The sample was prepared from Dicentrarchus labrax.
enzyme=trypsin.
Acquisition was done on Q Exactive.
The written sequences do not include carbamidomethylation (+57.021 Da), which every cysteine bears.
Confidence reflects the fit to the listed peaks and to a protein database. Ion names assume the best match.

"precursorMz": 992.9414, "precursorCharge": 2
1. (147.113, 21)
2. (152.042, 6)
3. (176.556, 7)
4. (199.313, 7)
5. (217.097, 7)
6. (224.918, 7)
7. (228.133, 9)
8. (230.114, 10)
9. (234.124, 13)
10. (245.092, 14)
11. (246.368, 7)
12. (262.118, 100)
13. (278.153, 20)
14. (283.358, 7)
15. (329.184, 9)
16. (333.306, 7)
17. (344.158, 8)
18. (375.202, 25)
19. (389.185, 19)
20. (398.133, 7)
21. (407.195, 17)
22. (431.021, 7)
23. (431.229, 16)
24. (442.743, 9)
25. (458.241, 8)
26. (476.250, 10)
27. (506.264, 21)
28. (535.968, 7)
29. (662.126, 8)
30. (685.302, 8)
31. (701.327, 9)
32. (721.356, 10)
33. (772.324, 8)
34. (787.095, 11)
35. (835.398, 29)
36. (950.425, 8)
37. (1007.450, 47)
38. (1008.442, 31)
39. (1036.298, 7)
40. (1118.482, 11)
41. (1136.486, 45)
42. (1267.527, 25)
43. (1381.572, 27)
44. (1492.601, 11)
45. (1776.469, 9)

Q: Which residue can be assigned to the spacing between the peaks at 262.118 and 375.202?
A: It works out to 113.084, which fits leucine or isoleucine (L/I) (residue mass 113.084).

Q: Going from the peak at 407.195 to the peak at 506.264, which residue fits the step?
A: A difference of 99.069 is observed; it matches valine (V), residue mass 99.068.

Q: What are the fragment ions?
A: 147.11 -> y1, 278.15 -> y2, 407.20 -> y3, 506.26 -> y4, 721.36 -> y6, 835.40 -> y7, 950.43 -> y8, 1007.45 -> y9, 1136.49 -> y10, 1267.53 -> y11, 1381.57 -> y12, 262.12 -> b2, 375.20 -> b3, 476.25 -> b4, 389.19 -> y3-H2O, 1118.48 -> y10-H2O, 1492.60 -> y13-NH3, 245.09 -> b2-NH3, 458.24 -> b4-H2O, 701.33 -> b6-NH3, 234.12 -> a2, 228.13 -> internal NL, 230.11 -> internal TQ, 329.18 -> internal NLT, 344.16 -> internal TQN

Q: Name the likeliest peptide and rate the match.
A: FNLTQNMEGDNSQVEMK (confidence 0.99)

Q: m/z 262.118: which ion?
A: m/z 262.118 corresponds to b2, i.e. the first 2 residues (FN), charge 1+.

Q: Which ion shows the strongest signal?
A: m/z: 262.118 | Ion: b2 | Description: the first 2 residues (FN), charge 1+